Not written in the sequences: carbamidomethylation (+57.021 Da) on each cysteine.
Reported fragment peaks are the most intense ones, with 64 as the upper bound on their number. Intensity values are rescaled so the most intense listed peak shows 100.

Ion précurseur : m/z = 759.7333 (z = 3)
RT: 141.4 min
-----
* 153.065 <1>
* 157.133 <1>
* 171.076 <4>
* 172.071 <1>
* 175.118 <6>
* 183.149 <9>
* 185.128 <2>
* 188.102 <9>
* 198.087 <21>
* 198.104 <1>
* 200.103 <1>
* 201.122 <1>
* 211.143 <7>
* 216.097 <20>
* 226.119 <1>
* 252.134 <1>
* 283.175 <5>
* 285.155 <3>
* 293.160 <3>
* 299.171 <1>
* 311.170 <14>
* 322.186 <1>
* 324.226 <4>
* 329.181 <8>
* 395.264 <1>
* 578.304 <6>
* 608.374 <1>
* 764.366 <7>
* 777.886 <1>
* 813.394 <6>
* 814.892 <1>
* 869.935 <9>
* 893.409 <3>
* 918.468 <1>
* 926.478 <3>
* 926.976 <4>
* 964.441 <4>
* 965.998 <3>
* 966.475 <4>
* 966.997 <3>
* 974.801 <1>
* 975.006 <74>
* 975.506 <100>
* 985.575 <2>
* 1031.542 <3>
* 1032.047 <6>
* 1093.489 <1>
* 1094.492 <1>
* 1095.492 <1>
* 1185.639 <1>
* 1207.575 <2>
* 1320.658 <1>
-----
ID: NTIPILANVLIEAEGEGAQFR plus a sodium ion in place of a proton (+21.982 Da), site not determined, probability 90%
Protein: Beta sliding clamp (dnaN, Q5LWV3); Position in protein: 25-45; Measured neutral mass: 2276.178 Da
Fragment annotation:
975.506  y18 2+ M+1
975.006  y18 2+
198.087  b2-H2O
216.097  b2
311.170  b3-H2O
869.935  y16 2+
183.149  IP-CO internal
188.102  a2
329.181  b3
211.143  IP internal
764.366  y7
578.304  y5
1032.047  y19 2+ M+1
175.118  y1
813.394  y15 2+
964.441  y9
324.226  IPI internal
926.976  y17 2+ M+1
285.155  ANV internal
1031.542  y19 2+
926.478  y17 2+
893.409  y8
965.998  y18-H2O 2+
185.128  LA internal
200.103  AQ internal
608.374  PILANV internal
157.133  LA-CO internal
322.186  y2
395.264  PILA internal
299.171  LAN internal

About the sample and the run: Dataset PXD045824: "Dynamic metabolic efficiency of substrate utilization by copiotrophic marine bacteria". The study covers Alteromonas macleodii and Ruegeria pomeroyi DSS-3. Experimental condition: strain: DSS-3; material: cells; medium: acetate. The digestion used trypsin. Analysis was carried out on Orbitrap Fusion.